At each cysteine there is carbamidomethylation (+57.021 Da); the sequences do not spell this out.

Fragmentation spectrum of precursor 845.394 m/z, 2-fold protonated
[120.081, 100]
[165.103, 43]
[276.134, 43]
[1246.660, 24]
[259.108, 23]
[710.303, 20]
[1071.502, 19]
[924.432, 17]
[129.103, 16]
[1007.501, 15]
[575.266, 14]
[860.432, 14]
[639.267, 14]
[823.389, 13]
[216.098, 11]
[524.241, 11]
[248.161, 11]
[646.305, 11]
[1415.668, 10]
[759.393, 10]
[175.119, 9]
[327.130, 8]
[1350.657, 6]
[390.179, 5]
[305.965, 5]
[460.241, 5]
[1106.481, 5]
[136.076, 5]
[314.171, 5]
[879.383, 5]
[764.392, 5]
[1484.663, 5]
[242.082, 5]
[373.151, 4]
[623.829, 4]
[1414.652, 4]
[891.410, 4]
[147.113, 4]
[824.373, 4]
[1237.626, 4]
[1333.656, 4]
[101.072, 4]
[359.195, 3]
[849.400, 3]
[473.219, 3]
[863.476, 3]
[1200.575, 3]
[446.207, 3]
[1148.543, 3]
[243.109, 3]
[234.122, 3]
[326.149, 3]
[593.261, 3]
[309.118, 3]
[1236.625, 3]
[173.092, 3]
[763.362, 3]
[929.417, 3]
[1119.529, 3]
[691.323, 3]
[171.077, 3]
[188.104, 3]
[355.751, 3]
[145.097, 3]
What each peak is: 147.113 = y1 +K; 248.161 = y2 +T; 524.241 = y4 +M[Oxidation]E; 639.267 = y5 +D; 710.303 = y6 +A; 823.389 = y7 +I; 924.432 = y8 +T; 1071.502 = y9 +F; 1414.652 = y12 +NTQ; 276.134 = b2 +FQ; 390.179 = b3 +N; 129.103 = y1-H2O; 359.195 = y3-H2O; 460.241 = y4-CH4SO; 575.266 = y5-CH4SO; 646.305 = y6-CH4SO; 759.393 = y7-CH4SO; 860.432 = y8-CH4SO; 1007.501 = y9-CH4SO; 1350.657 = y12-CH4SO; 259.108 = b2-NH3; 373.151 = b3-NH3; 473.219 = b4-H2O; 849.400 = b7-H2O; 1148.543 = b10-H2O; 188.104 = int NT-CO; 216.098 = int NT; 243.109 = int QN; 101.072 = imm(Q); 120.081 = imm(F)
Candidate: FQNTQFTIADM[Oxidation]ETK
How sure: 0.99
Mods: oxidation on M11
Calculated mass: 1688.7716 Da
Bond coverage: 10 of 13
Source protein: Acyl-CoA dehydrogenase, short-chain specific (acdB, Q188I5)
Protein positions: 276-289
Taxon: Clostridioides difficile
Precursor neutral mass: 1688.773 Da

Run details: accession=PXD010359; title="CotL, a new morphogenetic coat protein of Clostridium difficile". The specimen is from Clostridioides difficile 630. Experimental condition: strain: 630; material: spores; extract: total spore proteins, urea 8 M. The protease here was trypsin. Instrument: Q Exactive HF; fragmentation: HCD.